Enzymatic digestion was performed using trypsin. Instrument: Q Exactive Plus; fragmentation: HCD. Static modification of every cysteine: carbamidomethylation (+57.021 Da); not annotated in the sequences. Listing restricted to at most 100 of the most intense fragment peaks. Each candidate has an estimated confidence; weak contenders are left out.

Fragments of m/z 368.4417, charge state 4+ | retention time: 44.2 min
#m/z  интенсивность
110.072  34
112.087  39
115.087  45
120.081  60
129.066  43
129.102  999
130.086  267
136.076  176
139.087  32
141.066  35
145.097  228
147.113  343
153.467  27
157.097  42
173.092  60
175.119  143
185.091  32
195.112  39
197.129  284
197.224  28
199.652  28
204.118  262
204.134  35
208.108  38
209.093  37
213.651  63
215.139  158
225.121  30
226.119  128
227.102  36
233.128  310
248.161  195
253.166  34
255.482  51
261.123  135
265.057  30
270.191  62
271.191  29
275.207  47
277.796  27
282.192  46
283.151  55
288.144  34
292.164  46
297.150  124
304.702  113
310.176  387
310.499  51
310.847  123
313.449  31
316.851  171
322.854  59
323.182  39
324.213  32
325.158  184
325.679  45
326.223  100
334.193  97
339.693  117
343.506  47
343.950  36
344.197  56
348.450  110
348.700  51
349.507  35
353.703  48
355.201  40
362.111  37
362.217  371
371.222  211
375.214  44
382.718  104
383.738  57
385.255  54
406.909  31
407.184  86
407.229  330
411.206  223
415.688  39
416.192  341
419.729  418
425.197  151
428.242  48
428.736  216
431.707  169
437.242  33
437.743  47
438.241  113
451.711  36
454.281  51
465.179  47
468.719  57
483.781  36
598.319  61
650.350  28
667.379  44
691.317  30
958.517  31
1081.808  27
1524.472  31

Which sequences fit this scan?
LRRS[Phospho]LDDKPYK (0.99)

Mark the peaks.
Imm-R-NH3: 112.087
y1-H2O: 129.102
y1-NH3: 130.086
Imm-Y: 136.076
y1: 147.113
y3^2: 204.118
b3^2: 213.651
b4-H3PO4^2: 248.161
b2-NH3: 253.166
b2: 270.191
b4-H2O^2: 288.144
y2-H2O: 292.164
b4^2: 297.150
b5-H3PO4^2: 304.702
y2: 310.176
y5^2: 325.679
p-H3PO4^4: 343.950
p-H3PO4^4 M+1: 344.197
b6-H3PO4^2: 362.217
y3: 407.229
b6^2: 411.206
b7-H3PO4^2: 419.729
b7^2: 468.719
b8-H3PO4^2: 483.781
y5: 650.350

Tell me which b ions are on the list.
b2, b3, b4, b6 and b7.